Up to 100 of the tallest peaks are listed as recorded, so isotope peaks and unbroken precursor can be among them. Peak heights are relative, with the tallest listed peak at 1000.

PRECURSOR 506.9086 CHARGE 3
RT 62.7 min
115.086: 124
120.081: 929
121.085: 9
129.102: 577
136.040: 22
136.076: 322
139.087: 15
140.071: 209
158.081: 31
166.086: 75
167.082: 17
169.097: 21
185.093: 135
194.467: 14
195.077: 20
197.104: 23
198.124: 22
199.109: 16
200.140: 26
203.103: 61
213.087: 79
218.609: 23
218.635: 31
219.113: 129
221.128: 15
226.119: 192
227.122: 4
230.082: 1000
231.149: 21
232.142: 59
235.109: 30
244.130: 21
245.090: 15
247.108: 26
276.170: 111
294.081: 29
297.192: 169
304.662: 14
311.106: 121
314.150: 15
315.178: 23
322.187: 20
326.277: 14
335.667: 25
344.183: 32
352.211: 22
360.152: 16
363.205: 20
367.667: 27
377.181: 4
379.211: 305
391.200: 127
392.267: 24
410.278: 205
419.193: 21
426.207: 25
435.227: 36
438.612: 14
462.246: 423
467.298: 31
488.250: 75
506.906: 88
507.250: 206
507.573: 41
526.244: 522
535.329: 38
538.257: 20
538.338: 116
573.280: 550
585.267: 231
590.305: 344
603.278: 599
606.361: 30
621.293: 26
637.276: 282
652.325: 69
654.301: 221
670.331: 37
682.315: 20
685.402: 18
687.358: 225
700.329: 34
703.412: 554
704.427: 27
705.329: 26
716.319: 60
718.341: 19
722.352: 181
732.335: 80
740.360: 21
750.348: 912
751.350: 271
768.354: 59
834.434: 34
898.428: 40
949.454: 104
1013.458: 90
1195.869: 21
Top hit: ETFKDFPQM[+15.9949]GRF [99%]
Formula: C69H99N17O20S
Error: +4.4 ppm
Matched intensity: 48%
Cleavages seen: 8 of 11
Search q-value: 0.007
Neutral mass: 1517.704 Da
Marked peaks: F immonium = 120.08, F immonium isotope = 121.09, y1 = 166.09, a2 = 203.10, b2-H2O = 213.09, y2 = 322.19, b3-H2O = 360.15, y6-NH3(2+) = 367.67, y3 = 379.21, FKD internal = 391.20, y4-CH4SO = 462.25, b4-H2O = 488.25, parent(3+) = 506.91, y4 = 526.24, y5-CH4SO = 590.31, b5-H2O = 603.28, b5 = 621.29, y5-NH3 = 637.28, y5 = 654.30, y6-CH4SO = 687.36, a6 = 740.36, b6-H2O = 750.35, b6-H2O isotope = 751.35, b6 = 768.35, y7 = 898.43, y8-CH4SO = 949.45, y8 = 1013.46

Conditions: The sample material stems from Homo sapiens. Recorded for this sample: extract: MHC class I immunoprecipitated peptides. Which protease was used? None; the peptides were measured undigested. Instrument | orbitrap.